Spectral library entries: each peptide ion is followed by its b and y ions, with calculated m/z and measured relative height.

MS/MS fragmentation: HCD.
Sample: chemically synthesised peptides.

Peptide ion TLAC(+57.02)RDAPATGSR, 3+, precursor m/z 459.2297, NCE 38
175.119 159 y1+
210.614 3 y4++
215.139 136 b2+
246.132 2 y5++
262.151 20 y2+
294.659 48 y6++
319.172 96 y3+
359.171 8 b6++
394.690 2 b7++
420.220 228 y4+
465.741 43 y9++
491.257 223 y5+
545.757 136 y10++
557.769 5 b11++
581.275 999 y11++
588.310 347 y6+
602.308 7 b5+
637.817 115 y12++
659.347 203 y7+
717.335 101 b6+
774.374 96 y8+
788.372 56 b7+
885.425 2 b8+
956.462 4 b9+

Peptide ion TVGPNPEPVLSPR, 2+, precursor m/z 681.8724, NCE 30
175.119 74 y1+
201.123 84 b2+
258.145 32 b3+
272.172 49 y2+
334.708 42 y6++
359.204 87 y3+
447.756 143 y8++
469.241 39 b5+
472.288 38 y4+
504.777 19 y9++
553.304 132 y10++
581.814 349 y11++
631.349 14 y12++
668.409 513 y6+
695.336 16 b7+
797.452 49 y7+
894.504 999 y8+
1008.547 95 y9+
1105.600 79 y10+
1162.621 185 y11+

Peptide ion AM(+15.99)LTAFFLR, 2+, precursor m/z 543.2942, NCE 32
175.119 138 y1+
219.080 406 b2+
288.203 36 y2+
332.164 65 b3+
433.212 23 b4+
435.271 76 y3+
504.249 8 b5+
507.776 11 y8++
582.340 201 y4+
653.377 353 y5+
754.425 676 y6+
867.509 999 y7+

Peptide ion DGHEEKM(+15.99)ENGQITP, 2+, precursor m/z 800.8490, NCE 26
116.071 102 y1+
217.118 255 y2+
310.115 76 b3+
439.157 55 b4+
568.200 64 b5+
572.222 51 b10++
636.251 415 b11++
692.794 581 b12++
696.295 26 b6+
714.825 38 y12++
743.317 999 b13++
972.373 41 b8+
1086.416 37 b9+
1143.437 28 b10+
1271.496 55 b11+
1384.580 72 b12+

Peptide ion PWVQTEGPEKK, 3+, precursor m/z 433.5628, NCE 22
138.108 64 y2++
147.113 83 y1+
251.155 177 y4++
275.208 299 y2+
279.666 821 y5++
284.139 355 b2+
344.187 56 y6++
383.208 205 b3+
394.711 116 y7++
404.250 26 y3+
458.740 94 y8++
501.303 323 y4+
508.275 799 y9++
511.266 384 b4+
558.325 999 y5+
576.788 16 b10++
601.314 669 y10++
612.314 240 b5+
687.367 171 y6+
741.357 95 b6+
788.415 126 y7+
798.378 58 b7+
916.473 36 y8+
1015.542 6 y9+
1024.473 30 b9+

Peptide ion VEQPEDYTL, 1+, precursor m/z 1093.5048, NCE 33
229.118 455 b2+
233.150 252 y2+
357.177 537 b3+
583.272 67 b5+
698.299 64 b6+
737.335 999 y6+
861.362 65 b7+
865.394 38 y7+